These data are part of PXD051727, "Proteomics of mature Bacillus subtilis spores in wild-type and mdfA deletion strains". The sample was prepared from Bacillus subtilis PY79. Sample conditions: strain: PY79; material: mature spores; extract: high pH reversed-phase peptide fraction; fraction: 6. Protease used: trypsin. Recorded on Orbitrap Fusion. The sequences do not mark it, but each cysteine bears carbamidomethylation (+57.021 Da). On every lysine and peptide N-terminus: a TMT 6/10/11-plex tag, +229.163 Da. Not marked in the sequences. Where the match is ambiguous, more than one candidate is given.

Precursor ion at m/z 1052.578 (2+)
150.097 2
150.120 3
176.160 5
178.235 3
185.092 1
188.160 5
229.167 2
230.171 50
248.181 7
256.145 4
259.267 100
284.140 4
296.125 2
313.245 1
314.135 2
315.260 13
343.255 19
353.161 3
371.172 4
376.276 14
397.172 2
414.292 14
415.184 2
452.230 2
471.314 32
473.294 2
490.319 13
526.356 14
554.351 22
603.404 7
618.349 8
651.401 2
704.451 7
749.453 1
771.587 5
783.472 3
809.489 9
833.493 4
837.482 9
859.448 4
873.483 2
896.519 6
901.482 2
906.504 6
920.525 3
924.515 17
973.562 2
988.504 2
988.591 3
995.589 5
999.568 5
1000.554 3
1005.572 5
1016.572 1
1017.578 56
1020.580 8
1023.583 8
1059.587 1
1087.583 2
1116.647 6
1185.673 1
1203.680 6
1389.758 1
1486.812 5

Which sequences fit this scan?
1) LAGM(ox)PWSVPSETLNK (0.99)

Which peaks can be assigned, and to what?
m/z 376.276: y(1)+
m/z 490.319: y(2)+
m/z 603.404: y(3)+
m/z 704.451: y(4)+
m/z 833.493: y(5)+
m/z 920.525: y(6)+
m/z 1017.578: y(7)+
m/z 1116.647: y(8)+
m/z 1203.680: y(9)+
m/z 1389.758: y(10)+
m/z 1486.812: y(11)+
m/z 343.255: b(1)+
m/z 414.292: b(2)+
m/z 471.314: b(3)+
m/z 618.349: b(4)+
m/z 901.482: b(6)+
m/z 1087.583: b(8)+
m/z 473.294: y(2)-NH3+
m/z 999.568: y(7)-H2O+
m/z 1000.554: y(7)-NH3+
m/z 1185.673: y(9)-H2O+
m/z 554.351: b(4)-CH4SO+
m/z 651.401: b(5)-CH4SO+
m/z 837.482: b(6)-CH4SO+
m/z 924.515: b(7)-CH4SO+
m/z 1023.583: b(8)-CH4SO+
m/z 315.260: a(1)+
m/z 873.483: a(6)+
m/z 1059.587: a(8)+
m/z 1020.580: precursor-CH4SO++
m/z 185.092: PS internal
m/z 256.145: PW-CO internal
m/z 284.140: PW internal
m/z 296.125: PSE-H2O internal
m/z 314.135: PSE internal
m/z 353.161: PWS-H2O internal
m/z 371.172: PWS internal
m/z 415.184: PSET internal
m/z 230.171: tag ion

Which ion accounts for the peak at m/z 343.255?
m/z 343.255 represents b(1)+, namely the first residue (L), charge 1+.

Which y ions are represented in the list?
y1, y2, y3, y4, y5, y6, y7, y8, y9, y10 and y11.